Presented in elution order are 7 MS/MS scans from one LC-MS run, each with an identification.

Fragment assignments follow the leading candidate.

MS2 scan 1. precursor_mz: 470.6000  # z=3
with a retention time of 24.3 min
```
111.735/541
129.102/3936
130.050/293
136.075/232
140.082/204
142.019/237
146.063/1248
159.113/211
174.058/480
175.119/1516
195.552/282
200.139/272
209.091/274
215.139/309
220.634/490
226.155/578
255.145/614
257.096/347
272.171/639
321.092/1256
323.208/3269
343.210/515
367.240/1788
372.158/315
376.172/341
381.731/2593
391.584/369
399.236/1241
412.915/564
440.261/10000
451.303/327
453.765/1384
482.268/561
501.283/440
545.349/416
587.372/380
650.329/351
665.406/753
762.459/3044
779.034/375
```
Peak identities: 175.119 y1 +R; 272.171 y2 +P; 343.210 y3 +A; 440.261 y4 +P; 220.634 y4^2; 665.406 y6 +PK; 762.459 y7 +P; 381.731 y7^2; 545.349 y10^2 +AKK; 412.915 y11^3 +M(+15.99); 174.058 b1 +(+42.01)-M; 321.092 b2 +M(+15.99); 255.145 y2-NH3; 257.096 b2-CH4SO; 146.063 a1; 200.139 internal AK; 226.155 internal KP; 323.208 internal KPP; 451.303 internal KKPP
Sequence: (+42.01)-MM(+15.99)AKKPPKPAPR, probability 85% / (+42.01)-M(+15.99)MAKKPPKPAPR, probability 5%
PTMs: acetylation on the N-terminus and oxidation on M2; Precursor error: +7.0 ppm; Measured neutral mass: 1408.778 Da

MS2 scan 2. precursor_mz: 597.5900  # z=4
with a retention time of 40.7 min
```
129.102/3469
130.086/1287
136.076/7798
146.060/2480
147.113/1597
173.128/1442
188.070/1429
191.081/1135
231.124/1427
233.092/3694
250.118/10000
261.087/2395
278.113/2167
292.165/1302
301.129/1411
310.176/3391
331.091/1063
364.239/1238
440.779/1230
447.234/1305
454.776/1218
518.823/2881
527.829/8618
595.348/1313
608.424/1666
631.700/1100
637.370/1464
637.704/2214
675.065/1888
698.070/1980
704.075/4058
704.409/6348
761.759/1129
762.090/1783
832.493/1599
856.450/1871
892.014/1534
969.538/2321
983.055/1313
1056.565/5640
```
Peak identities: 147.113 y1 +K; 310.176 y2 +Y; 447.234 y3 +H; 527.829 y8^2; 637.370 y15^3; 675.065 y16^3 +I; 704.075 y17^3 +S; 278.113 b2 +NY; 129.102 y1-H2O; 130.086 y1-NH3; 292.165 y2-H2O; 261.087 b2-NH3; 250.118 a2; 301.129 internal HY; 136.076 Imm-Y; 637.704 y15^3 13C; 704.409 y17^3 13C
Sequence: NYSITIRQEIDIPRIKHYK, probability 90%
PTMs: none; Precursor error: +7.9 ppm; Measured neutral mass: 2386.331 Da

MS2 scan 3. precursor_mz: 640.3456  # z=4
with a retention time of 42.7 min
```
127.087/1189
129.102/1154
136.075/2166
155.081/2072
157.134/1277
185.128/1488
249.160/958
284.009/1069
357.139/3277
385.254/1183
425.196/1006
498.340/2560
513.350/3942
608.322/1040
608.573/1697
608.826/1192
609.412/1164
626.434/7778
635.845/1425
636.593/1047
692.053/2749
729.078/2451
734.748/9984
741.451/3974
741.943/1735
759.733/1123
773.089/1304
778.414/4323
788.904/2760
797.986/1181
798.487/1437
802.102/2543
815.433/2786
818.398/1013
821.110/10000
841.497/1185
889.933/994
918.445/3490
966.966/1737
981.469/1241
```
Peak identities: 513.350 y4; 626.434 y5 +I; 797.986 y13^2; 841.497 y14^2 +S; 734.748 y18^3; 773.089 y19^3 +D; 802.102 y20^3 +S; 821.110 y21^3 +G; 155.081 b2 +PG; 357.139 b4 +SD; 966.966 b17^2; 129.102 y1-H2O; 609.412 y5-NH3; 127.087 a2; 635.845 prec-H2O^4; 136.075 Imm-Y; 798.487 y13^2 13C
Sequence: PGSDSRNYSITIRQEIDIPRIK, probability 90%
PTMs: none; Precursor error: -3.1 ppm; Measured neutral mass: 2557.353 Da

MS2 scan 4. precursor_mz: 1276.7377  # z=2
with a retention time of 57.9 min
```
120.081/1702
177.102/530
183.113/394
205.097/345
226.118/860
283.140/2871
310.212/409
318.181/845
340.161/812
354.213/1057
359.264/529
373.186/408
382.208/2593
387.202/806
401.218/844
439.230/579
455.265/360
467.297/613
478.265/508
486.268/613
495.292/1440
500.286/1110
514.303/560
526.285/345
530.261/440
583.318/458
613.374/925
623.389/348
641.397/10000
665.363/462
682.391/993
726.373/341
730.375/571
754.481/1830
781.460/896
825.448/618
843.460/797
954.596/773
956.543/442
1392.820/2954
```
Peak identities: 359.264 y3 +VIK; 641.397 y6 +PGQ; 754.481 y7 +L; 954.596 y9 +SL; 1392.820 y13; 205.097 b2 +GF; 318.181 b3 +I; 514.303 b5-H2O; 613.374 b6-H2O; 843.460 b8-H2O; 956.543 b9-H2O; 177.102 a2; 226.118 internal PQ; 283.140 internal PGQ; 340.161 internal PQN; 382.208 internal PGQV; 439.230 internal VPQN; 495.292 internal PGQVI; 120.081 Imm-F
Sequence: GFILTVTELSVPQNVSLLPGQVIK, probability 90%
PTMs: none; Precursor error: -0.7 ppm; Measured neutral mass: 2551.461 Da

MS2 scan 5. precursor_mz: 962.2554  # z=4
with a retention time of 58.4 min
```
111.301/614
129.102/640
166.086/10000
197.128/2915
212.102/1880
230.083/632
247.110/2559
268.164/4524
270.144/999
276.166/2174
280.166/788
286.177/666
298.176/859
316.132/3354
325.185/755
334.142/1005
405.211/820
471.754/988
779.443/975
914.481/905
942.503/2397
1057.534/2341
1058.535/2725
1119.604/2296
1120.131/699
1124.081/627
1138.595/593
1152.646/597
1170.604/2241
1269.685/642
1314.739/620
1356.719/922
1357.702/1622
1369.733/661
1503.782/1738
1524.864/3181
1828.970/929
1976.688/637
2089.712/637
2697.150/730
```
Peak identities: 276.166 y2 +TR; 405.211 y3 +E; 779.443 y6 +FVK; 942.503 y7 +Y; 471.754 y7^2; 1057.534 y8 +D; 1170.604 y9 +I; 1269.685 y10 +V; 1356.719 y11 +S; 1503.782 y12 +F; 914.481 y15^2 +PNL; 1119.604 y19^2; 1138.595 y29^3; 247.110 b2 +VM(+15.99); 334.142 b3 +S; 1058.535 b19^2; 270.144 b3-CH4SO; 316.132 b3-H2O; 197.128 internal PV; 212.102 internal PN; 280.166 internal PVT-H2O; 298.176 internal PVT; 325.185 internal LPN
Sequence: VM(+15.99)SVGQNYTIELEKPVTLPNLFSVIDYFVKETR, probability 90%
PTMs: oxidation on M2; Precursor error: -0.9 ppm; Measured neutral mass: 3844.992 Da

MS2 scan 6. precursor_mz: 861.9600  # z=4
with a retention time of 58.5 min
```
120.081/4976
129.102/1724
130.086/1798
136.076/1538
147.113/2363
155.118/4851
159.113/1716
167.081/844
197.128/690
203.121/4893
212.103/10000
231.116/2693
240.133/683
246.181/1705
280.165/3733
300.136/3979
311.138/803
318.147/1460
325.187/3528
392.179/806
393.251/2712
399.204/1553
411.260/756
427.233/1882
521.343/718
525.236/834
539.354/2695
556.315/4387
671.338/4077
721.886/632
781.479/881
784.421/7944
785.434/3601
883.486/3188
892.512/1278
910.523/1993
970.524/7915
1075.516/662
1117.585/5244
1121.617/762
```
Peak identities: 147.113 y1 +K; 246.181 y2 +V; 393.251 y3 +F; 197.128 y3^2; 556.315 y4 +Y; 671.338 y5 +D; 784.421 y6 +I; 883.486 y7 +V; 970.524 y8 +S; 1117.585 y9 +F; 231.116 b2 +VM; 318.147 b3 +S; 129.102 y1-H2O; 130.086 y1-NH3; 300.136 b3-H2O; 399.204 b4-H2O; 1075.516 b10-H2O; 203.121 a2; 212.103 internal PN; 311.138 internal YF; 325.187 internal LPN; 392.179 internal IDY; 411.260 internal PVTL; 525.236 internal DYFV; 120.081 Imm-F; 136.076 Imm-Y
Sequence: VMSVGQNYTIELEKPVTLPNLFSVIDYFVK via the M+1 peak, probability 90%
PTMs: none; Measured neutral mass: 3443.811 Da (M+1 peak)

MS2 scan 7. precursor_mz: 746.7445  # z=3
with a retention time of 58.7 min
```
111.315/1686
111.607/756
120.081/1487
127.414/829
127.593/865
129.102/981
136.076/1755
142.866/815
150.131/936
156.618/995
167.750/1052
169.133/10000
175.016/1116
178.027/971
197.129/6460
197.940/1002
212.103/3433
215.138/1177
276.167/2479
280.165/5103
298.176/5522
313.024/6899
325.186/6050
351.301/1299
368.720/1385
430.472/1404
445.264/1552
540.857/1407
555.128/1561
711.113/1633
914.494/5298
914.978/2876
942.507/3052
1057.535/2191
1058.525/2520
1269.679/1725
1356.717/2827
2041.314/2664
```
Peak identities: 276.167 y2 +TR; 942.507 y7; 1057.535 y8 +D; 1269.679 y10 +VI; 1356.717 y11 +S; 914.494 y15^2; 197.129 b2 +PV; 298.176 b3 +T; 280.165 b3-H2O; 169.133 a2; 212.103 internal PN; 215.138 internal TL; 325.186 internal LPN; 120.081 Imm-F; 136.076 Imm-Y
Sequence: PVTLPNLFSVIDYFVKETR, probability 90%
PTMs: none; Precursor error: +0.9 ppm; Measured neutral mass: 2237.212 Da

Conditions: Taxonomy: Homo sapiens. The enzyme used for digestion was trypsin. Method used for fragmentation: HCD.